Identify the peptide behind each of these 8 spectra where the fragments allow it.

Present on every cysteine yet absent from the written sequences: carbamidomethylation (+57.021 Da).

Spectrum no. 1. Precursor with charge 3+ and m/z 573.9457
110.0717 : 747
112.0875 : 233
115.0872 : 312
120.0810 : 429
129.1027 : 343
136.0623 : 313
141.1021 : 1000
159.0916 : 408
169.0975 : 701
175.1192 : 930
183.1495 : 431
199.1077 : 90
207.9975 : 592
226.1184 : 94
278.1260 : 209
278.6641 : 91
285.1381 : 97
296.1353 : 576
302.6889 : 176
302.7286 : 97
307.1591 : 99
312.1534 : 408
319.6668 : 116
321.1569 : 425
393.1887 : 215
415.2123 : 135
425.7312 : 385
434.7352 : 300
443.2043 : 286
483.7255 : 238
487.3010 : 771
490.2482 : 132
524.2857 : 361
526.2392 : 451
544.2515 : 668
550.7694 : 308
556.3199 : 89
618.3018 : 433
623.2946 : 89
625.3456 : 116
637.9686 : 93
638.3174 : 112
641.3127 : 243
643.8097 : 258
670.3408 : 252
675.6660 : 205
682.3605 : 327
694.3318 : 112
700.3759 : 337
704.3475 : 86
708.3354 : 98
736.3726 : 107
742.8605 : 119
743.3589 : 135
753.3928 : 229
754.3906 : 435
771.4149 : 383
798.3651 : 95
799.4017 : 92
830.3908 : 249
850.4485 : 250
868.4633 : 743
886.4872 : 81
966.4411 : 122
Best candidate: TGHFTPIPAGSS[+79.9663]PSKR
Assignment confidence: highly likely
Other candidates: n/a
Chemical formula: C72H115N22O25P; Bond coverage: 8 of 15; Precursor neutral mass: 1718.815 Da
Annotation: {"PA-28 internal": 141.1021, "y1": 175.1192, "y4": 487.3010, "immonium H": 110.0717, "y9-98": 868.4633, "PA internal": 169.0975, "b5": 544.2515, "b3": 296.1353, "b5-18": 526.2392, "b7": 754.3906, "immonium F": 120.0810, "b6(2+)": 321.1569, "b6-18(2+)": 312.1534, "y8-98": 771.4149, "y7-98": 700.3759, "y9-98(2+)": 434.7352, "b4": 443.2043, "b6": 641.3127, "y9(2+)": 483.7255, "immonium R-17": 112.0875, "b3-18": 278.1260, "a4": 415.2123, "b10(2+)": 490.2482, "y9": 966.4411, "b7-18": 736.3726, "HF internal": 285.1381, "PAG internal": 226.1184, "y5-98(2+)": 278.6641, "TP internal": 199.1077, "y5-98": 556.3199, "b6-18": 623.2946, "y13-17(2+)": 704.3475}

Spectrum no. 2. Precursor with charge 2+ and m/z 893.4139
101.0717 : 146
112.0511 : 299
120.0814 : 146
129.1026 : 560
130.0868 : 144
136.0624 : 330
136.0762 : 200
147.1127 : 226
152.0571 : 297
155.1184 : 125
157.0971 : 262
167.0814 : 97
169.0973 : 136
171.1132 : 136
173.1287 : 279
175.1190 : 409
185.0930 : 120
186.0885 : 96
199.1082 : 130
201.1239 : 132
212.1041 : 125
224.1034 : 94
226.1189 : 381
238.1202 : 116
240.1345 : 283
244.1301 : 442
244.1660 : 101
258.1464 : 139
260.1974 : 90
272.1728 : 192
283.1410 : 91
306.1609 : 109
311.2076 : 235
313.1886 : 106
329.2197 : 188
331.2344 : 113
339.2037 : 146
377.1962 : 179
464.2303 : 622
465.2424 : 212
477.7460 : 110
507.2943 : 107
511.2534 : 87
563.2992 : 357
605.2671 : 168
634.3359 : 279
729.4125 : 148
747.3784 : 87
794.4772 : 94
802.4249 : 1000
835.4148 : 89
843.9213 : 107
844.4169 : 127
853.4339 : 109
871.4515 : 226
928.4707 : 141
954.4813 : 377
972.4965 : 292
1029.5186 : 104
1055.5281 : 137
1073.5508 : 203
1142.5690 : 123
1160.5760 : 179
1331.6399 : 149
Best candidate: VGSIGNSTTS[+79.9663]PAAVSAMR
Assignment confidence: highly likely
Other candidates: n/a
Chemical formula: C69H121N22O29PS; Bond coverage: 9 of 17; Precursor neutral mass: 1784.813 Da
Annotation: {"y8": 802.4249, "y4": 464.2303, "a2": 129.1026, "b3": 244.1301, "y1": 175.1190, "b3-18": 226.1189, "y5": 563.2992, "y10-98": 972.4965, "PAA internal": 240.1345, "y6": 634.3359, "SI-28 internal": 173.1287, "b2": 157.0971, "y9-98": 871.4515, "y11-98": 1073.5508, "y12-98": 1160.5760, "y3": 377.1962, "y14-98": 1331.6399, "b4-18": 339.2037, "GSI internal": 258.1464, "IG internal": 171.1132, "PA internal": 169.0973, "SI internal": 201.1239, "y2": 306.1609, "b6-17": 511.2534}

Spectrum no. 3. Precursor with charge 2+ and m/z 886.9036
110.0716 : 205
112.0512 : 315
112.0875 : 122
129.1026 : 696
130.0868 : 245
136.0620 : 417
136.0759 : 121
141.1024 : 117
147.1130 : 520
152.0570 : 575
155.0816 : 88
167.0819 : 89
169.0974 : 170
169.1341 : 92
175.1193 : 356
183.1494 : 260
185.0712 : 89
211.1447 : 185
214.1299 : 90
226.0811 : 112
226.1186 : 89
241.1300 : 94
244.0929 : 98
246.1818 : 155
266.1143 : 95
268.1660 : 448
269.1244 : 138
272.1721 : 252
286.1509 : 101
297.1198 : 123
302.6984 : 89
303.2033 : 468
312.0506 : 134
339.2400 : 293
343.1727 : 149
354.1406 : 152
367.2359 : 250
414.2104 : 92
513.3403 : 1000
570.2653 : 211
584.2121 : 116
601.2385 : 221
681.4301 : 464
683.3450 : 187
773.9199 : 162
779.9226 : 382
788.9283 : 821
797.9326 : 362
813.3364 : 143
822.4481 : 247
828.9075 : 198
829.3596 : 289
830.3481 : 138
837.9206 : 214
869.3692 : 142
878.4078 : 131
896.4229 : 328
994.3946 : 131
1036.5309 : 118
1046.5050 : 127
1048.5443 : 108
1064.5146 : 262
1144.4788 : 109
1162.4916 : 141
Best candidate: RGEASS[+79.9663]ISGS[+79.9663]PAPLGVK
Assignment confidence: about even
Other candidates: RGEAS[+79.9663]SISGS[+79.9663]PAPLGVK [less likely]; RGEASSIS[+79.9663]GS[+79.9663]PAPLGVK [less likely]; RGEASS[+79.9663]IS[+79.9663]GSPAPLGVK [less likely]
Precursor neutral mass: 1771.793 Da
Annotation, assuming the first: {"y5": 513.3403, "y1-18": 129.1026, "y1": 147.1130, "y3": 303.2033, "y7": 681.4301, "PLG internal": 268.1660, "PLGV internal": 367.2359, "y1-17": 130.0868, "precursor-98(2+)": 837.9206, "b6-98": 570.2653, "b7-98": 683.3450, "y2": 246.1818, "b3": 343.1727, "b12-98": 1162.4916, "b10-98": 994.3946, "immonium R-17": 112.0875, "b4": 414.2104, "b2": 214.1299}

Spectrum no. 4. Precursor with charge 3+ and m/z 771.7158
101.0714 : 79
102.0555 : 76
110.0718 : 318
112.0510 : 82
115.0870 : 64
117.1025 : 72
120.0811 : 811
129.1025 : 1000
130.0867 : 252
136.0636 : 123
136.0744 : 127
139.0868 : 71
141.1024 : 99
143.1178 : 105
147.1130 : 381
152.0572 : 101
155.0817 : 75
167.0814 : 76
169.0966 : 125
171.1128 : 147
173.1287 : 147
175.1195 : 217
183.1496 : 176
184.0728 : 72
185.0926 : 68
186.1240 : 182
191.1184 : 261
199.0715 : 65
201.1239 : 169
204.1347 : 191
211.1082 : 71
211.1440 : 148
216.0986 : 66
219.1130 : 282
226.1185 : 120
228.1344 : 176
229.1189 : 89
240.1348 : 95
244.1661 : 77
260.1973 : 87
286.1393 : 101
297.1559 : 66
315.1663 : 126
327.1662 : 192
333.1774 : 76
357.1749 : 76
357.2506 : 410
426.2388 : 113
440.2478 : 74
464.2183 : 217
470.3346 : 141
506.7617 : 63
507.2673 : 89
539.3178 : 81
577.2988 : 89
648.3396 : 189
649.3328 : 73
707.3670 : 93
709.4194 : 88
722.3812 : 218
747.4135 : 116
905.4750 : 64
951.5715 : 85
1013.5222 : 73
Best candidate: VTGS[+79.9663]VIGIDLGTTNSAVAIMEGK
Assignment confidence: about even
Other candidates: VTGSVIGIDLGT[+79.9663]TNSAVAIMEGK [less likely]; VTGSVIGIDLGTT[+79.9663]NSAVAIMEGK [less likely]
Precursor neutral mass: 2312.126 Da
Annotation, assuming the first: {"y1-18": 129.1025, "y1": 147.1130, "y1-17": 130.0867, "y4": 464.2183, "b4-98": 327.1662, "y2": 204.1347, "y6": 648.3396, "y2-18": 186.1240, "b2": 201.1239, "a2": 173.1287, "y3-18": 315.1663, "y7": 747.4135, "b5-98": 426.2388, "GID internal": 286.1393, "b3-18": 240.1348, "y5": 577.2988, "b8-98": 709.4194, "b6-98": 539.3178, "immonium E": 102.0555, "y3": 333.1774, "y6 iso1": 649.3328, "y9": 905.4750}

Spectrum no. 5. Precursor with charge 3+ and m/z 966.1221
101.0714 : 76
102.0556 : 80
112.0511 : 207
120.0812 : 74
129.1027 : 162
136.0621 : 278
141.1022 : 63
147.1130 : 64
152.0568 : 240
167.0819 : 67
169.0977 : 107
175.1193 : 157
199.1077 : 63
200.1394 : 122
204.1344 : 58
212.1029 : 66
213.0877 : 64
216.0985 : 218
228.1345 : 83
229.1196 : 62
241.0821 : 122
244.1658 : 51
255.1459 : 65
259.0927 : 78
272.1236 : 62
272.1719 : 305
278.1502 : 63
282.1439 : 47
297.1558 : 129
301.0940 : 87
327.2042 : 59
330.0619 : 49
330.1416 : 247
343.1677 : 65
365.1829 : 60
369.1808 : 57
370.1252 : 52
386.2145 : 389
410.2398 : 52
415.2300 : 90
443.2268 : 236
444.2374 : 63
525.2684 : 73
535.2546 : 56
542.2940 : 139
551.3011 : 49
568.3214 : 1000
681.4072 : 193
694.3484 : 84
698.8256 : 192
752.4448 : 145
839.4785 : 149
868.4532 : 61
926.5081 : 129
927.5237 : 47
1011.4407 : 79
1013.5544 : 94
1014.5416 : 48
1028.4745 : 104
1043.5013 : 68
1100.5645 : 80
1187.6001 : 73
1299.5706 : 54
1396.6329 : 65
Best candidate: unidentified
Precursor neutral mass: 2895.344 Da

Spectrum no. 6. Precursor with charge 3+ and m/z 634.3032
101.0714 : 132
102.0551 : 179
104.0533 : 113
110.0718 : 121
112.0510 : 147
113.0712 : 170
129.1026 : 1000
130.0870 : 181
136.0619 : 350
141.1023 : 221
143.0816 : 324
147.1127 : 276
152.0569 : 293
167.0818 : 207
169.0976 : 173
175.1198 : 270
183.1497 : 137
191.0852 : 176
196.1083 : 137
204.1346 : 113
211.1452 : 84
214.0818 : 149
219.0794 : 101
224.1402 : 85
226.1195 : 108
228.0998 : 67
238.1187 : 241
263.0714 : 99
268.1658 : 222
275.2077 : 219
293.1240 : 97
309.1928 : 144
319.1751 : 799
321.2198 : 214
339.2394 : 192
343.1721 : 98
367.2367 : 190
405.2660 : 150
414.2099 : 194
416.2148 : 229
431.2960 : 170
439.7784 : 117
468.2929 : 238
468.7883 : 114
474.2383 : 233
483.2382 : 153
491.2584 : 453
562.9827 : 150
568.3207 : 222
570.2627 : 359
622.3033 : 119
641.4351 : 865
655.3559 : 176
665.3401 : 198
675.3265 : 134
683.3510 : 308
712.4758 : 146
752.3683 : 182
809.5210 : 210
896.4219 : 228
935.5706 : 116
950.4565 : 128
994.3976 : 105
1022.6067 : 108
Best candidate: RGEAS[+79.9663]SISGS[+79.9663]PAPLGVKK
Assignment confidence: about even
Other candidates: RGEASS[+79.9663]ISGS[+79.9663]PAPLGVKK [about even]
Precursor neutral mass: 1899.888 Da
Annotation, assuming the first: {"y1-18": 129.1026, "y6": 641.4351, "b6-98": 570.2627, "b7-98": 683.3510, "y1": 147.1127, "PLG internal": 268.1658, "y2": 275.2077, "y6(2+)": 321.2198, "y8": 809.5210, "b4": 414.2099, "PLGV internal": 367.2367, "y1-17": 130.0870, "immonium E": 102.0551, "y4": 431.2960, "y8(2+)": 405.2660, "y7": 712.4758, "y9-98(2+)": 439.7784, "y10-98": 935.5706, "y11-98": 1022.6067, "b10-98": 994.3976, "b3": 343.1721}

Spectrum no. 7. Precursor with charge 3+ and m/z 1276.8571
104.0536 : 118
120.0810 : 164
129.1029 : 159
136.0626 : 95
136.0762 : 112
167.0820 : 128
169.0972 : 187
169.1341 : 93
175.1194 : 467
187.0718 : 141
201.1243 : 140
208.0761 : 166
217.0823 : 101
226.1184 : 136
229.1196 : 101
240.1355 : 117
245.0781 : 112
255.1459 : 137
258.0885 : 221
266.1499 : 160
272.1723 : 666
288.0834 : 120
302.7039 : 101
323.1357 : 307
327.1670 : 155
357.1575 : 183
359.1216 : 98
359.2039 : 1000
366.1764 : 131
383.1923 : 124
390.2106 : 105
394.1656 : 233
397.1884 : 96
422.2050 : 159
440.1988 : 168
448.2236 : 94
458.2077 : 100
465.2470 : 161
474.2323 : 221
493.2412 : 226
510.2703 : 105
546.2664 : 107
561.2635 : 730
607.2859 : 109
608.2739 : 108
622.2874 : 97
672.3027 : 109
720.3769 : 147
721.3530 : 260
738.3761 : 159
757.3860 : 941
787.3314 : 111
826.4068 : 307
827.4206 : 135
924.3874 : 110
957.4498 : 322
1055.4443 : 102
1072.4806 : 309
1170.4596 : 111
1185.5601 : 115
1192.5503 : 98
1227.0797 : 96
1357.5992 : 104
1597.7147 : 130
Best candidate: no peptide assigned
Precursor neutral mass: 3827.549 Da

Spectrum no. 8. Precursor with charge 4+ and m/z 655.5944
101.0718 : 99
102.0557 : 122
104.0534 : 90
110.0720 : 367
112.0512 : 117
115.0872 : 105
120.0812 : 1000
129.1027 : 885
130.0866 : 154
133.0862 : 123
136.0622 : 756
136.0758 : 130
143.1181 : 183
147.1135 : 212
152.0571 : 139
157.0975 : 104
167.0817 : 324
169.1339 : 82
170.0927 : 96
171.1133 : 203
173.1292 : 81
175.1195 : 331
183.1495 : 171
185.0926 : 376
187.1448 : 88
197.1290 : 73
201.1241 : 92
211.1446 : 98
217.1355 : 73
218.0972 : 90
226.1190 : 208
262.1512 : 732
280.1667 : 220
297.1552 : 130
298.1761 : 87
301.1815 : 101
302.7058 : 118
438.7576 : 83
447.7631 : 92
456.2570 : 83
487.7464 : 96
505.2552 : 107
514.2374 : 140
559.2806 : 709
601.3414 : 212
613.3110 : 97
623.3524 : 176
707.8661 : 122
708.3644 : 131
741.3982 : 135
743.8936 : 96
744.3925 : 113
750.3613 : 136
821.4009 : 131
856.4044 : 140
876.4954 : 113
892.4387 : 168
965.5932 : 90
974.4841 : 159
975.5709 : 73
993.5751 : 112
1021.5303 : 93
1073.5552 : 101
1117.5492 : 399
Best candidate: not identified
Precursor neutral mass: 2618.348 Da

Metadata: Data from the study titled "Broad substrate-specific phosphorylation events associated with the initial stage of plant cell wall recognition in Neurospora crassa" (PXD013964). Organism(s): Neurospora crassa. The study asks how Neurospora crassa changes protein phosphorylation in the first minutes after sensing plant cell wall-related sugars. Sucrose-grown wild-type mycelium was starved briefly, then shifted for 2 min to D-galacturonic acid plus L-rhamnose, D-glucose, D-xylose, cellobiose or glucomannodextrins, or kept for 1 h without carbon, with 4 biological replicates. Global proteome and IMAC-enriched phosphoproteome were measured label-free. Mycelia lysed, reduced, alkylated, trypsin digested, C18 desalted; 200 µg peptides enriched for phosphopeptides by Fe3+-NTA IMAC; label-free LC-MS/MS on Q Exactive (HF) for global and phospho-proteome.